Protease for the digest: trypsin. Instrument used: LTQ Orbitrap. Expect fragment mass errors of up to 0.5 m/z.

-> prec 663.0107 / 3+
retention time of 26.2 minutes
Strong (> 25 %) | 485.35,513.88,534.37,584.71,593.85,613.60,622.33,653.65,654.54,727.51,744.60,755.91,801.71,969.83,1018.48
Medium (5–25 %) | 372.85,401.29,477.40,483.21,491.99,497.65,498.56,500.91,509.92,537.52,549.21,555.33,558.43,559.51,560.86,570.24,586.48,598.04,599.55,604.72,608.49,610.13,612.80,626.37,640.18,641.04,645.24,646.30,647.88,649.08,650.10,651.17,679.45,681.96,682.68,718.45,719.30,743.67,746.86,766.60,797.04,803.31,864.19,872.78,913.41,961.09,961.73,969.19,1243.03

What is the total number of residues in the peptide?
A total of 22 residues.

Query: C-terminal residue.
Arginine, symbol R.

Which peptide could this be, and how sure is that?
NGDR[Label:13C(6)]GETGPAGPAGPIGPAGAR[Label:13C(6)]
Posterior probability: 0.99

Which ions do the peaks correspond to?
  477.40 y5+
  534.37 y6+
  744.60 y8+
  801.71 y9+
  872.78 y10+
  969.83 y11+
  485.35 y11++
  513.88 y12++
  598.04 y14++
  626.37 y15++
  961.73 b10+
  1018.48 b11+
  509.92 b11++
  558.43 b12++
  593.85 b13++
  622.33 b14++
  727.51 b16++
  755.91 b17++
  500.91 b11-H2O++
  613.60 b14-H2O++
  718.45 b7-H2O+ or b16-H2O++